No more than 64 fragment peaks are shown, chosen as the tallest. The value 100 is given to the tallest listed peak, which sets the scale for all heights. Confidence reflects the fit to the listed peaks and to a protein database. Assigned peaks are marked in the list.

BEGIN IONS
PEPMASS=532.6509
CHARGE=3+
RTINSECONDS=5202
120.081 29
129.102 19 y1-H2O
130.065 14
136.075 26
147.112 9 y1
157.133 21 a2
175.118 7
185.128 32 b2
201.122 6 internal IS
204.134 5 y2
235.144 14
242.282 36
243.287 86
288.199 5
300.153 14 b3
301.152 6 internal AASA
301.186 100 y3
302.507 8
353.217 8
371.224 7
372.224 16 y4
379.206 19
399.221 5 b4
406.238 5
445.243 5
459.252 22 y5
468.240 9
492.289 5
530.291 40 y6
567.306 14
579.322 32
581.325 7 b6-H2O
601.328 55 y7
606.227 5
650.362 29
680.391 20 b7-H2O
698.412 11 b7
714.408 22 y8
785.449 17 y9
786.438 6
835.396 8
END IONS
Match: LADVISVLALAASAPGK (very strong, 99%)
Modified residues: none; Precursor error: +0.9 ppm; Matched intensity: 53%; Bond coverage: 13 of 16; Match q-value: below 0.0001; Observed mass: 1594.931 Da

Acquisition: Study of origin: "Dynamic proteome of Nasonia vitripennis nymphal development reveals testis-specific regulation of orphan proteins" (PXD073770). Derived from Nasonia vitripennis. The proteins underwent trypsin digestion. Instrument of acquisition: Q Exactive HF.